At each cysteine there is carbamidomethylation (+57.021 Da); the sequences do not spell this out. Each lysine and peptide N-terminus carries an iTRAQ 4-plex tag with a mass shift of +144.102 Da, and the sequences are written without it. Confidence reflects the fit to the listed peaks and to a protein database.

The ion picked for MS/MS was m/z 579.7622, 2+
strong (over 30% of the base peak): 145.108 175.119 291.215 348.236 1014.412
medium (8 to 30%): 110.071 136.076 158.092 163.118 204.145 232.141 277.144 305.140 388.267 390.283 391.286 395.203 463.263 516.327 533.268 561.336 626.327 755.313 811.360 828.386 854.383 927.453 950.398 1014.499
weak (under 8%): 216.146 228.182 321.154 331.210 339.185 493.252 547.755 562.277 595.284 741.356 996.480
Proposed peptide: CVCAEGYR
Confidence in the match: 0.99
Calculated monoisotopic mass: 1157.5079 Da | Precursor error: +1.6 ppm | Intensity explained: 26% | Protein match: Protein disulfide isomerase Creld1 (Creld1, Q91XD7) | Position in protein: 330-337 | Taxon: Mus musculus | Observed mass: 1157.510 Da | Order taken from the database: A4-E5, G6-Y7
Fragment assignments:
136.076 imm Y
145.108 cleaved tag
158.092 y1-NH3+
175.119 y1+
277.144 a1+
305.140 b1+
321.154 y2-NH3+
395.203 y3+
595.284 y5+
755.313 y6+
854.383 y7+

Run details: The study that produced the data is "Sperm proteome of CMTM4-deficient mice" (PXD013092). The sample is from Mus musculus. Experimental condition: material: sperm; itraq mix: Cmtm4 knockout and wild type. The digest was prepared with trypsin. Mass spectrometer used: Q Exactive.